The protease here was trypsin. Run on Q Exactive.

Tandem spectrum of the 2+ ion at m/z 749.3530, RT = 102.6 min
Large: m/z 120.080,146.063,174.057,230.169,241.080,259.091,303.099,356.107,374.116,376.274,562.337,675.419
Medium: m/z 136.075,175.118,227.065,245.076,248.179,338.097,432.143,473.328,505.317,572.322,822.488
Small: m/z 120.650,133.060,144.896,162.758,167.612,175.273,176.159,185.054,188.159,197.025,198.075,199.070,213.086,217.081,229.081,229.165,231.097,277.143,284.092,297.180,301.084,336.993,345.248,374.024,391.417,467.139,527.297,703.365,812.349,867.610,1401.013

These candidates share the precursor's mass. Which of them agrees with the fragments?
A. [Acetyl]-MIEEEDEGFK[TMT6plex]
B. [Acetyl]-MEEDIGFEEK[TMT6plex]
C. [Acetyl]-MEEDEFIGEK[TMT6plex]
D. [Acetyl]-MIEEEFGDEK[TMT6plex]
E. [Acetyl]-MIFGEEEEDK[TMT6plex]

Answer C: [Acetyl]-MEEDEFIGEK[TMT6plex]. Matches (b and y ions) = 2 for A, 5 for B, 8 for C, 3 for D and 2 for E.

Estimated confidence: secure
Fragment ions:
m/z 120.080: imm(F)
m/z 146.063: a1
m/z 174.057: b1
m/z 217.081: internal ED-CO
m/z 227.065: internal ED-H2O
m/z 230.169: intact tag
m/z 231.097: internal EE-CO
m/z 241.080: internal EE-H2O
m/z 245.076: internal ED
m/z 259.091: internal EE
m/z 303.099: b2
m/z 356.107: internal EED-H2O
m/z 374.116: internal EED
m/z 376.274: y1
m/z 432.143: b3
m/z 505.317: y2
m/z 562.337: y3
m/z 675.419: y4
m/z 822.488: y5